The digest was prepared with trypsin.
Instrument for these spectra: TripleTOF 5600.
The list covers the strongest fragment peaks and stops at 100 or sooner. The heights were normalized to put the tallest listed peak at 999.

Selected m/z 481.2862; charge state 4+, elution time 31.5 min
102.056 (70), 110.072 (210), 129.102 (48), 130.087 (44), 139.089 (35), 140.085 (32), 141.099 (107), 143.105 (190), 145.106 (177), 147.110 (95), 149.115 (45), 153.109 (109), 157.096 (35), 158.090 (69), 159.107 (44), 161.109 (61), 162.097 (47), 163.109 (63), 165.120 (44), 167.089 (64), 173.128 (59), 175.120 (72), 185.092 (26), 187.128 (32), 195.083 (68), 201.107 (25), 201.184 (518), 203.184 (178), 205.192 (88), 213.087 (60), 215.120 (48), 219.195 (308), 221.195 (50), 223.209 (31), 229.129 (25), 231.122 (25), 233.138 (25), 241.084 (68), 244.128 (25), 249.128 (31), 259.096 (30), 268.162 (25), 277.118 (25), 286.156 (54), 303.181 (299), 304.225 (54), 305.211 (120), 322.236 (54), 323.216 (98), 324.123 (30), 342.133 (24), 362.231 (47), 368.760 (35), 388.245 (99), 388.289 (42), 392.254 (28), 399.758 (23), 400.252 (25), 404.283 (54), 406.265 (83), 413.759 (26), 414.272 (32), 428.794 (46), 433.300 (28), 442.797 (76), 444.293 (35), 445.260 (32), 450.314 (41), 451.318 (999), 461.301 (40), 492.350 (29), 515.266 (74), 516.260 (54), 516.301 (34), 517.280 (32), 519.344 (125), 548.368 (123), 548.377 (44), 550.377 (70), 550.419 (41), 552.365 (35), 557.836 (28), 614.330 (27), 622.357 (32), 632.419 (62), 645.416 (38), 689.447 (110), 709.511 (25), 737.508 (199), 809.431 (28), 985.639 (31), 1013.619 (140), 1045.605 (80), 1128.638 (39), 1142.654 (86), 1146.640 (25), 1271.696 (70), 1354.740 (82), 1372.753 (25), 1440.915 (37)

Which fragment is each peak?
mz,ion
305.211,cleaved tag
442.797,b2 2+
451.318,y1
550.377,y2
709.511,a1
737.508,b1
985.639,a3
1013.619,b3
1142.654,b4
1271.696,b5
1354.740,b6-H2O
1372.753,b6

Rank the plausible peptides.
[iTRAQ8plex]-K[iTRAQ8plex]FEEETVK[iTRAQ8plex]
Chance of being right: 99%

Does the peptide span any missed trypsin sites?
Cleavage did not occur after K1; the total is 1.

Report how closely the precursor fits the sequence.
Error -6.8 ppm vs. calculated m/z 481.2895.

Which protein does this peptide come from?
Eukaryotic translation initiation factor 5B (EIF5B, O60841), residues 275 to 282.

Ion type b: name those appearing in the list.
b1, b2, b3, b4, b5 and b6.